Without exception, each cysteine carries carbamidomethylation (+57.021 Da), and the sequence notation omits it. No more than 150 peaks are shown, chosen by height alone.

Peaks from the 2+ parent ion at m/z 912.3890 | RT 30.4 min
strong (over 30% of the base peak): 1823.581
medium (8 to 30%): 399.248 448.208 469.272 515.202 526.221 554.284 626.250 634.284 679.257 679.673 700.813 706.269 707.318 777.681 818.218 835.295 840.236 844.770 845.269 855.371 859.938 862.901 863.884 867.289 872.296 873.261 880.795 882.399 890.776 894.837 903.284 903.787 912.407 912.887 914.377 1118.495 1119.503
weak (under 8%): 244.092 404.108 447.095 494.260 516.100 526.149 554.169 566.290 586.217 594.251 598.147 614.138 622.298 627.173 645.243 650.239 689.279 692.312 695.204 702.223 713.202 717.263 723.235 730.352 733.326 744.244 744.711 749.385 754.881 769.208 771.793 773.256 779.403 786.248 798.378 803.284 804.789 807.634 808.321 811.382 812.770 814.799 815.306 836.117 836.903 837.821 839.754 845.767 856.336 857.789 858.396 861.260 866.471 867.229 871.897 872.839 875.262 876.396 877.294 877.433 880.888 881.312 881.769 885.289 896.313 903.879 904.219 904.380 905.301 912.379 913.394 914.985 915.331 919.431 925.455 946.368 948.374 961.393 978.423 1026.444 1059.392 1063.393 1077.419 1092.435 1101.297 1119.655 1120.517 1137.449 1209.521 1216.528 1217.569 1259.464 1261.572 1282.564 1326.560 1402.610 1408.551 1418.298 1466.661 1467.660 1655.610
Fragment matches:
- 634.284: y6
- 1118.495: y10
- 855.371: y15 2+
- 1119.503: y10 isotope
- 706.269: b6
- 448.208: y4
- 904.380: precursor-NH3 2+ isotope
- 244.092: b2
- 876.396: y8
- 1059.392: b9-H2O
- 1217.569: y11
- 733.326: y13 2+
- 903.879: precursor-NH3 2+
- 948.374: b8
- 1077.419: b9
- 912.379: precursor 2+
- 803.284: b7-NH3
- 858.396: y8-H2O
Shortlist:
1) NEDTM[+15.9949]VNQELADSDAR, high, 90%
Modified residues: oxidation on M5
Calculated monoisotopic mass: 1822.7639 Da
Mass error: -0.3 ppm
Intensity explained: 15%
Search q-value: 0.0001

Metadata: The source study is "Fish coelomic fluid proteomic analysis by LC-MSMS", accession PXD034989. The digest was prepared with trypsin. MS used: timsTOF Pro.